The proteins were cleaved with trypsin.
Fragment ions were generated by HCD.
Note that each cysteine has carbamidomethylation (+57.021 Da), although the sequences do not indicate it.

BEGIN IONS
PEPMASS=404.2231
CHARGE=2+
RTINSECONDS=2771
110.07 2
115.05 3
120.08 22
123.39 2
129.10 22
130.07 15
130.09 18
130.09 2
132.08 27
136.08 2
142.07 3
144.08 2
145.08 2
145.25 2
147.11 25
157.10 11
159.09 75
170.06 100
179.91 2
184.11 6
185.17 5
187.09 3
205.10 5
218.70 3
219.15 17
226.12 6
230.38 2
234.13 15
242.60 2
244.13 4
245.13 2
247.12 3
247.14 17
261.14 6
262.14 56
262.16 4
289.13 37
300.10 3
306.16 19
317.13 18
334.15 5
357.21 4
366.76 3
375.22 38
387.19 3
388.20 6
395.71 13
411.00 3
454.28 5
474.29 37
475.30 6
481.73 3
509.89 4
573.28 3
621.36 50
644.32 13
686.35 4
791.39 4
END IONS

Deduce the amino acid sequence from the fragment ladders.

Precursor m/z 404.2231, charge 2+, neutral mass 806.432 Da.

y series, C-terminal residue first, counted from water plus a proton (19.018):
y1 147.11: +128.09 = K
y2 262.14: +115.03 = D
y3 375.22: +113.08 = L/I
y4 474.29: +99.07 = V
y5 621.36: +147.07 = F
From the end of the y ladder to the whole peptide (MH+): 186.08 = W

Peptide: WFVLDK | calculated mass: 806.433 Da. Note that the steps do not separate L from I.

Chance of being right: 0.99
Fragment matches:
- y1, 147.11
- y2, 262.14
- y3, 375.22
- y4, 474.29
- y5, 621.36
- b2, 334.15
- y1-H2O, 129.10
- y1-NH3, 130.09
- y2-H2O, 244.13
- y3-H2O, 357.21
- a2, 306.16
- precursor-NH3(2+), 395.71
- int(FV-CO), 219.15
- int(FV), 247.14
- immonium F, 120.08
- immonium W, 159.09